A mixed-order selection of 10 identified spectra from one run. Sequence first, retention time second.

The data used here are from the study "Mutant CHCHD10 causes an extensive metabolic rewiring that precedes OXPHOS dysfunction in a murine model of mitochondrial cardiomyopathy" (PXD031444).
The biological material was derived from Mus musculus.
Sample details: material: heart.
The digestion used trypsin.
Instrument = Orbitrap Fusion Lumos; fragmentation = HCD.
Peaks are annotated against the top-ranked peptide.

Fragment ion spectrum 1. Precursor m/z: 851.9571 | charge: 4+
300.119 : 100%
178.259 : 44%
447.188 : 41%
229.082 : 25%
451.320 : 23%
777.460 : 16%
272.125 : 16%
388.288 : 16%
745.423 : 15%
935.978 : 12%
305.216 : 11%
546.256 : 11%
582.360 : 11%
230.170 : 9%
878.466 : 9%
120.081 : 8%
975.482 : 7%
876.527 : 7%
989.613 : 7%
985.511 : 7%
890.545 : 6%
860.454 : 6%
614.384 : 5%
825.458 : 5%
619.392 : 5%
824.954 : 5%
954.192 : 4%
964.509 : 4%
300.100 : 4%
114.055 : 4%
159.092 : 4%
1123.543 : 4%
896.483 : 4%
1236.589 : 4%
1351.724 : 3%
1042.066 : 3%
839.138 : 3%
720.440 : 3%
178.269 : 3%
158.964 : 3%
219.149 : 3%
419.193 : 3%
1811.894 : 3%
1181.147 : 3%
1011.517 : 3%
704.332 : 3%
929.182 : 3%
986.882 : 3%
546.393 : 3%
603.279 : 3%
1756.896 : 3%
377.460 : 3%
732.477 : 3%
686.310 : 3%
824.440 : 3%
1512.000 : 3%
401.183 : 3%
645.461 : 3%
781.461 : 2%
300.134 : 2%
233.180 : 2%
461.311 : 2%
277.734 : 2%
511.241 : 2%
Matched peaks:
451.32	y1 +K[+304.2071]
582.36	y2 +M
745.42	y3 +Y
860.45	y4 +D
975.48	y5 +D
1236.59	y7 +NF
878.47	y9^2 +SK[+304.2071]
935.98	y10^2 +D
985.51	y11^2 +V
1042.07	y12^2 +L
839.14	y13^3 +K[+304.2071]
986.88	y17^3
114.06	b1 +[+42.0106]-A
229.08	b2 +D
300.12	b3 +A
447.19	b4 +F
546.26	b5 +V
603.28	b6 +G
704.33	b7 +T
686.31	b7-18
272.13	a3
419.19	a4
546.39	internal-K[+304.2071]L
619.39	internal-WK[+304.2071]
645.46	internal-K[+304.2071]LV
720.44	internal-TWK[+304.2071]
732.48	internal-WK[+304.2071]L
777.46	internal-GTWK[+304.2071]
120.08	Imm-F
159.09	Imm-W
305.22	tag ion
Hits:
- [+42.0106]-ADAFVGTWK[+304.2071]LVDSK[+304.2071]NFDDYMK[+304.2071] (very strong, 99%)
tR = 105.8 min

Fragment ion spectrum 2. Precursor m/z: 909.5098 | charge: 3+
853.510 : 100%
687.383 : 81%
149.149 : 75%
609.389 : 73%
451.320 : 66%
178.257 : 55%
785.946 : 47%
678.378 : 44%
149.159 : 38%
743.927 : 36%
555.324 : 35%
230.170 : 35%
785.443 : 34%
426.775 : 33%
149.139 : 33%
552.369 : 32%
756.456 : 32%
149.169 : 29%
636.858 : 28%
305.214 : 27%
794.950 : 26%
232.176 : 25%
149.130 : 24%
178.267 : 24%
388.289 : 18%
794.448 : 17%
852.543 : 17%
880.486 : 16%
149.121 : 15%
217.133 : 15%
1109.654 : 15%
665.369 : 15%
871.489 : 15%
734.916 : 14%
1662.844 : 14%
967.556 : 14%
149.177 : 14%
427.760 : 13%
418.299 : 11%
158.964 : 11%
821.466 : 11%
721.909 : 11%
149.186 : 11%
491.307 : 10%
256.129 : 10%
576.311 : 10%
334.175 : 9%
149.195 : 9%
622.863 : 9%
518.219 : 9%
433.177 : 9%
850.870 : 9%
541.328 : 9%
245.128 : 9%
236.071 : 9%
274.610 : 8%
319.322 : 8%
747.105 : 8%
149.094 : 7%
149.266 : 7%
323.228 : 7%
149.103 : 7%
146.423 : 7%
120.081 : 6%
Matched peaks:
451.32	y1 +K[+304.2071]
552.37	y2 +T
609.39	y3 +G
756.46	y4 +F
853.51	y5 +P
967.56	y6 +N
852.54	b2 +[+304.2071]-K[+304.2071]D
426.78	b2^2
1109.65	b5 +AGE
555.32	b5^2
636.86	b6^2 +Y
687.38	b7^2 +T
743.93	b8^2 +I
794.45	b9^2 +T
880.49	b11^2 +AT
678.38	b7-18^2
734.92	b8-18^2
785.44	b9-18^2
871.49	b11-18^2
217.13	internal-PF-28
245.13	internal-PF
120.08	Imm-F
305.21	tag ion
785.95	b9-18^2+i
794.95	b9^2+i
Hits:
- [+304.2071]-K[+304.2071]DAGEYTITATNPFGTK[+304.2071] (very strong, 99%)
tR = 63.0 min

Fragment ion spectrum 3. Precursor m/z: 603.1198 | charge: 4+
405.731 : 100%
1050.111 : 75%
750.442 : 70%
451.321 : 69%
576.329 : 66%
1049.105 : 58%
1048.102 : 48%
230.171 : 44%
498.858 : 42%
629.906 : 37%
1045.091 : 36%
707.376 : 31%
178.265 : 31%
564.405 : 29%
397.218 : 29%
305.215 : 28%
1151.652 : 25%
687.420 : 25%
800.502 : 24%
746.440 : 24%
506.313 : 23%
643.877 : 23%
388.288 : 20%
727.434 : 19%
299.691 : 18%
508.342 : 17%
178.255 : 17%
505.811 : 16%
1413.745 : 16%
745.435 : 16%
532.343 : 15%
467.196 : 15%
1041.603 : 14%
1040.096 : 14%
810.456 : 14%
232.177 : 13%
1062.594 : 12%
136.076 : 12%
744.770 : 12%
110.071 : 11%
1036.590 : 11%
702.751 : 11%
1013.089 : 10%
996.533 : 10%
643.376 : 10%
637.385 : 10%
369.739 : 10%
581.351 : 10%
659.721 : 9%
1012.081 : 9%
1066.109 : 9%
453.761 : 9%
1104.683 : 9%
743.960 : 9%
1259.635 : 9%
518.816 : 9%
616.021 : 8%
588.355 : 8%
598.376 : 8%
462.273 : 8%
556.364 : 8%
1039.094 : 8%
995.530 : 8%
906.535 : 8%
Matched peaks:
451.32	y1 +K[+304.2071]
564.41	y2 +L
498.86	y3^2 +K[+304.2071]
629.91	y5^2 +FD
687.42	y6^2 +D
743.96	y7^2 +I
800.50	y8^2 +L
906.54	y10^2 +PD
598.38	b2 +[+304.2071]-HR
299.69	b2^2
810.46	b4 +PD
405.73	b4^2
462.27	b5^2 +L
518.82	b6^2 +I
1151.65	b7 +D
576.33	b7^2
1413.75	b9 +FD
707.38	b9^2
616.02	b10^3 +K[+304.2071]
581.35	b2-17
397.22	b4-17^2
453.76	b5-17^2
110.07	Imm-H
305.22	tag ion
Hits:
- [+304.2071]-HRPDLIDFDK[+304.2071]LK[+304.2071] (very strong, 99%)
tR = 58.2 min

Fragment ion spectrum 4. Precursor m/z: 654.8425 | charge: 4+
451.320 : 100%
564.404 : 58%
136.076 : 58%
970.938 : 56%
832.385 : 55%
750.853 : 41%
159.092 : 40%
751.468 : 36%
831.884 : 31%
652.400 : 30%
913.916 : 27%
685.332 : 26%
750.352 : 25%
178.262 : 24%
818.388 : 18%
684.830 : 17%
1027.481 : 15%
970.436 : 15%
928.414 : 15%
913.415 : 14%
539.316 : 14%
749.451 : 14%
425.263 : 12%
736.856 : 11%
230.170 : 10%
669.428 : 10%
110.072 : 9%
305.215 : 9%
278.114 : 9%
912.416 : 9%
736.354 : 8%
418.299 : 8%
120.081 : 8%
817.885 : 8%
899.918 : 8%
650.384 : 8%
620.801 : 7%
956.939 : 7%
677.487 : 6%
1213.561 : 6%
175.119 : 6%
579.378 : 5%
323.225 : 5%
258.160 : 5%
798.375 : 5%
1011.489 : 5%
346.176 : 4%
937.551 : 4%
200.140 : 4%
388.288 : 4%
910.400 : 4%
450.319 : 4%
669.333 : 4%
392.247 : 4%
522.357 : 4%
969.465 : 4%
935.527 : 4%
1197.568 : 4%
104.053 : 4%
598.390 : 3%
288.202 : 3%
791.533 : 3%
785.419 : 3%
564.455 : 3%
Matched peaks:
451.32	y1 +K[+304.2071]
564.40	y2 +L
677.49	y3 +L
791.53	y4 +N
418.30	b1 +[+304.2071]-L
969.47	b5
620.80	b7^2 +RD
684.83	b8^2 +Q
750.35	b9^2 +M
831.88	b10^2 +Y
913.42	b11^2 +Y
970.44	b12^2 +N
104.05	Imm-M
120.08	Imm-F
136.08	Imm-Y
305.22	tag ion
685.33	b8^2+i
750.85	b9^2+i
832.39	b10^2+i
913.92	b11^2+i
Hits:
- [+304.2071]-LFEC[+57.0215]DRDQMYYNLLK[+304.2071] (very strong, 99%)
tR = 84.3 min

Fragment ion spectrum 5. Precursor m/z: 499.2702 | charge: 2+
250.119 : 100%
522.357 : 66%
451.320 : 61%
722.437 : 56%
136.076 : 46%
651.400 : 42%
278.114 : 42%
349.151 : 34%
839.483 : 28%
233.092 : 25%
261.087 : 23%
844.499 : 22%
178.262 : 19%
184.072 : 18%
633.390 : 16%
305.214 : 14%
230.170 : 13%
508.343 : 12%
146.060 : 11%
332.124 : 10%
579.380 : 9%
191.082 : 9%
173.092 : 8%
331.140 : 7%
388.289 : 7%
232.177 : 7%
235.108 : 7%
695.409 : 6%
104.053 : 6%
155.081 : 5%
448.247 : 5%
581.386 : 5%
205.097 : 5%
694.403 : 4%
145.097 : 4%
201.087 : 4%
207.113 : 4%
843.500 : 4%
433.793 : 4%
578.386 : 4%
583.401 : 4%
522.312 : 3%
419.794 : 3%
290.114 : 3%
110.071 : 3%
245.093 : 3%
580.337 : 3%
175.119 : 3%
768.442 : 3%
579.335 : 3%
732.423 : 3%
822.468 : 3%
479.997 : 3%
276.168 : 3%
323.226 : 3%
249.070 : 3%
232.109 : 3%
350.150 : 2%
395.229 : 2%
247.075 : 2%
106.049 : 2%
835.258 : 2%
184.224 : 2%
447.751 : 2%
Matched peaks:
451.32	y1 +K[+304.2071]
522.36	y2 +A
579.38	y3 +G
245.09	b2 +[+42.0106]-MA
332.12	b3 +S
104.05	Imm-M
305.21	tag ion
Hits:
- [+42.0106]-MASSGAK[+304.2071] (strong, 95%)
tR = 13.4 min

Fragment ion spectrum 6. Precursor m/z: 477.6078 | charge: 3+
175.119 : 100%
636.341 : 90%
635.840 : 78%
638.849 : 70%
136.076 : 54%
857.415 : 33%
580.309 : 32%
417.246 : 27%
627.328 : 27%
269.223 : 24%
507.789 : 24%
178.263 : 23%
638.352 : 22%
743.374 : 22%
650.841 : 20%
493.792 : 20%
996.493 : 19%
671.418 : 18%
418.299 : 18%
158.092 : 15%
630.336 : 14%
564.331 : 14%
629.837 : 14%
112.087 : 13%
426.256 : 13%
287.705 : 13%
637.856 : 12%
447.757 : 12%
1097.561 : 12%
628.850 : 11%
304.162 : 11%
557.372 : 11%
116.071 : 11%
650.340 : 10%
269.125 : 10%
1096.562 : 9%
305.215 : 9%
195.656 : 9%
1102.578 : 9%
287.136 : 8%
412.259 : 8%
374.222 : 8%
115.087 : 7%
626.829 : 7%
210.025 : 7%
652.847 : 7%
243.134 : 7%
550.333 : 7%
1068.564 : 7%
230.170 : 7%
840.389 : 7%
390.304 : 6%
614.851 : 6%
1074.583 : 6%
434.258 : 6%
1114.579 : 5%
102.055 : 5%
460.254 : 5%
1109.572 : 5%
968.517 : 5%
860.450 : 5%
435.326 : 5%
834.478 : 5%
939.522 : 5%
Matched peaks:
175.12	y1 +R
304.16	y2 +E
417.25	y3 +L
580.31	y4 +Y
743.37	y5 +Y
857.42	y6 +N
418.30	b1 +[+304.2071]-I
287.71	b2^2 +R
426.26	b4^2 +NY
507.79	b5^2 +Y
564.33	b6^2 +L
628.85	b7^2 +E
158.09	y1-17
287.14	y2-17
840.39	y6-17
996.49	y7-17
557.37	b2-17
671.42	b3-17
834.48	b4-17
390.30	a1
243.13	internal-LE
102.06	Imm-E
112.09	Imm-R-17
136.08	Imm-Y
305.22	tag ion
Hits:
- [+304.2071]-IRNYYLER (very strong, 99%)
tR = 36.5 min

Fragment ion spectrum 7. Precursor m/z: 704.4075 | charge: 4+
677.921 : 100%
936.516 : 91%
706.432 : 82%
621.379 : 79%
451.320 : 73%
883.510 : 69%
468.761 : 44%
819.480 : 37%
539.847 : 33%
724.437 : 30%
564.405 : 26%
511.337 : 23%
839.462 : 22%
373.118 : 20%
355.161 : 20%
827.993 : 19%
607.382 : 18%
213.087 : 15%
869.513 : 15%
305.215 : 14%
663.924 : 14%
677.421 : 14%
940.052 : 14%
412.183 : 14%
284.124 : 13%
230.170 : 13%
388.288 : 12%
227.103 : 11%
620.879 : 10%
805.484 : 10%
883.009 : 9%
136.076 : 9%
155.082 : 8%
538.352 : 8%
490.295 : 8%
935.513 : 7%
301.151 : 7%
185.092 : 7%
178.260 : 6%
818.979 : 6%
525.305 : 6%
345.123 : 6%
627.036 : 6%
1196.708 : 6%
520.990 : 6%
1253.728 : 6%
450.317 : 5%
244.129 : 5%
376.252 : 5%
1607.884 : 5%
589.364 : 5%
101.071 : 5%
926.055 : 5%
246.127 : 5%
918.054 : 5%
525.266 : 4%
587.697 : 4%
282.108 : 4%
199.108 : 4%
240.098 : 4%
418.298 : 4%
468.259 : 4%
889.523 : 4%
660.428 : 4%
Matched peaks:
451.32	y1 +K[+304.2071]
564.41	y2 +L
724.44	y3 +C[+57.0215]
839.46	y4 +D
936.52	y5 +P
468.76	y5^2
525.31	y6^2 +L
376.25	b1 +[+304.2071]-A
490.30	b2 +N
589.36	b3 +V
511.34	b4^2 +K[+304.2071]
539.85	b5^2 +G
621.38	b6^2 +Y
677.92	b7^2 +L
706.43	b8^2 +G
819.48	b10^2 +PE
883.51	b11^2 +Q
940.05	b12^2 +L
155.08	internal-GP
185.09	internal-PD-28
199.11	internal-PE-28
213.09	internal-PD
227.10	internal-PE
284.12	internal-GPE
355.16	internal-PEQ
373.12	internal-PDC[+57.0215]
412.18	internal-GPEQ
101.07	Imm-Q
136.08	Imm-Y
305.22	tag ion
Hits:
- [+304.2071]-ANVK[+304.2071]GYLGPEQLPDC[+57.0215]LK[+304.2071] (very strong, 99%)
tR = 69.5 min

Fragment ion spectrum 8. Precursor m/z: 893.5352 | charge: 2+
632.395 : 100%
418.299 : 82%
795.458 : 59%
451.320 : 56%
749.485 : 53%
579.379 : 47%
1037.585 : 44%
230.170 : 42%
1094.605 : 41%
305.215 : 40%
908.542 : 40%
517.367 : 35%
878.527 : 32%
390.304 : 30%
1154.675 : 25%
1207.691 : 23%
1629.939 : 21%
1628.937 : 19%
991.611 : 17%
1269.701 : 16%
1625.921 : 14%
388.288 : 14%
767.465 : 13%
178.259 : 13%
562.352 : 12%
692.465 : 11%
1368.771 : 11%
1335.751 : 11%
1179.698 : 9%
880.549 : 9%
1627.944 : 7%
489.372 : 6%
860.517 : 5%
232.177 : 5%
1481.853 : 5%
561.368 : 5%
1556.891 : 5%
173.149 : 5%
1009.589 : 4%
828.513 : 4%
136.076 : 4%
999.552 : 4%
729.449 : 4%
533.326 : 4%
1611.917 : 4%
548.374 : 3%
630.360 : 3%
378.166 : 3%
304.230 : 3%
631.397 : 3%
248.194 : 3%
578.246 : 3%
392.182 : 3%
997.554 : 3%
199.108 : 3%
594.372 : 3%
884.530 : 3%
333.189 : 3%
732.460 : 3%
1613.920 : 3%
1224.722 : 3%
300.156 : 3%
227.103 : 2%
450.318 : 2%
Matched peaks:
451.32	y1 +K[+304.2071]
579.38	y2 +Q
692.47	y3 +I
749.49	y4 +G
878.53	y5 +E
991.61	y6 +L
1154.68	y7 +Y
1269.70	y8 +D
1368.77	y9 +V
418.30	b1 +[+304.2071]-L
517.37	b2 +V
632.40	b3 +D
795.46	b4 +Y
908.54	b5 +L
1037.59	b6 +E
1094.61	b7 +G
1207.69	b8 +I
1335.75	b9 +Q
561.37	y2-18
562.35	y2-17
732.46	y4-17
860.52	y5-18
390.30	a1
489.37	a2
767.47	a4
880.55	a5
1009.59	a6
1179.70	a8
884.53	precursor-18^2
300.16	internal-LEG
378.17	internal-VDY
392.18	internal-DYL
136.08	Imm-Y
305.22	tag ion
Hits:
- [+304.2071]-LVDYLEGIQK[+304.2071] (very strong, 99%)
tR = 89.4 min

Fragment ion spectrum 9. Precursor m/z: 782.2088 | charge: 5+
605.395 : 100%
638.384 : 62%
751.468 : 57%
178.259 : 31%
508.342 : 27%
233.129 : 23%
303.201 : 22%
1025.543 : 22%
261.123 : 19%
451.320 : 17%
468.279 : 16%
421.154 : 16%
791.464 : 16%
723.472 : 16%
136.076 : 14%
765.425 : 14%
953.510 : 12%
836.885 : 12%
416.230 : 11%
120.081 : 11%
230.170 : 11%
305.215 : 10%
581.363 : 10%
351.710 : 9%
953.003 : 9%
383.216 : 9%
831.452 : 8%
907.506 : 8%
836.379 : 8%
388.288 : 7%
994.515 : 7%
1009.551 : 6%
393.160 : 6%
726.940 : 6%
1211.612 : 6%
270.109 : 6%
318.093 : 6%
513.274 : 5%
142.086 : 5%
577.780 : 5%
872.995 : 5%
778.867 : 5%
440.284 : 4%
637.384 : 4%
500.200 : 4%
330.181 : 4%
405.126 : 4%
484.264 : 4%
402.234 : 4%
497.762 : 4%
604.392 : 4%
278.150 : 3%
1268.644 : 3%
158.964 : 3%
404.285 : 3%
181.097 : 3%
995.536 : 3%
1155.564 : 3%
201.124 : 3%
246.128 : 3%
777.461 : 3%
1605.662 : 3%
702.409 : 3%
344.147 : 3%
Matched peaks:
451.32	y1 +K[+304.2071]
508.34	y2 +G
605.40	y3 +P
303.20	y3^2
765.43	y4 +C[+57.0215]
383.22	y4^2
1025.54	y6 +PY
513.27	y6^2
468.28	b1 +[+304.2071]-Y
581.36	b2 +L
638.38	b3 +G
751.47	b4 +I
726.94	b8^2
791.46	b9^2 +E
873.00	b10^2 +Y
953.00	b11^2 +C[+57.0215]
1009.55	b12^2 +I
1211.61	b16^2
440.28	a1
723.47	a4
201.12	internal-IS
233.13	internal-PY-28
261.12	internal-PY
270.11	internal-PGD
318.09	internal-SDD
344.15	internal-DDL
405.13	internal-SSDD
421.15	internal-PYC[+57.0215]
702.41	internal-PGDK[+304.2071]
831.45	internal-PGDK[+304.2071]E
994.52	internal-PGDK[+304.2071]EY
120.08	Imm-F
136.08	Imm-Y
305.22	tag ion
953.51	b11^2+i
Hits:
- [+304.2071]-YLGIPGDK[+304.2071]EYC[+57.0215]ISSDDLFSLPYC[+57.0215]PGK[+304.2071] (very strong, 99%)
tR = 99.7 min

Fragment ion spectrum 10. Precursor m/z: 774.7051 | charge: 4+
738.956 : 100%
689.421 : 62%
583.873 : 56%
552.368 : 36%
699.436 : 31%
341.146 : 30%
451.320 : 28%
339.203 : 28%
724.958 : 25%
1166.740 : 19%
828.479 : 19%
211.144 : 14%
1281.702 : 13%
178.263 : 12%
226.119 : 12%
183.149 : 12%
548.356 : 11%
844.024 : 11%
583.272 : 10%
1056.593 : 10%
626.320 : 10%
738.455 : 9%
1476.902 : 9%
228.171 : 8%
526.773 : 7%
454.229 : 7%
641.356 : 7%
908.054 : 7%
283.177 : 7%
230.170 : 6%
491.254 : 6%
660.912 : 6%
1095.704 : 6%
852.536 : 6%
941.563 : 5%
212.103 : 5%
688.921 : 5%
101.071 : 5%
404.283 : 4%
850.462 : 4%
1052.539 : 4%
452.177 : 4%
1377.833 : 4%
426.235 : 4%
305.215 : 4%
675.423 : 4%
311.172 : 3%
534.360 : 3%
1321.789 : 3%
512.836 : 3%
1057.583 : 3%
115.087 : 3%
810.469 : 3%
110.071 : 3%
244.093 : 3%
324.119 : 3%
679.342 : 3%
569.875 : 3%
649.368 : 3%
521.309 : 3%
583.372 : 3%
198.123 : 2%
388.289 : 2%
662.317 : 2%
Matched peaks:
451.32	y1 +K[+304.2071]
552.37	y2 +T
699.44	y3 +F
828.48	y4 +E
941.56	y5 +L
1056.59	y6 +D
1281.70	y8 +PQ
641.36	y8^2
404.28	b1 +[+304.2071]-V
512.84	b4^2 +K[+304.2071]TS
1095.70	b5 +A
548.36	b5^2
1166.74	b6 +A
583.87	b6^2
660.91	b8^2 +PG
1377.83	b9 +G
689.42	b9^2
1476.90	b10 +V
738.96	b10^2
844.02	b12^2 +PL
908.05	b13^2 +Q
534.36	y2-18
810.47	y4-18
183.15	internal-PL-28
198.12	internal-QP-28
211.14	internal-PL
212.10	internal-PGG
226.12	internal-QP
244.09	internal-QD
311.17	internal-PGGV
339.20	internal-PLQ
341.15	internal-PQD
454.23	internal-PQDL
491.25	internal-LEFT
521.31	internal-PGGVPL
583.27	internal-PQDLE
679.34	internal-PLQPQD
101.07	Imm-Q
305.22	tag ion
Hits:
- [+304.2071]-VK[+304.2071]TSAAPGGVPLQPQDLEFTK[+304.2071] (very strong, 99%)
tR = 72.5 min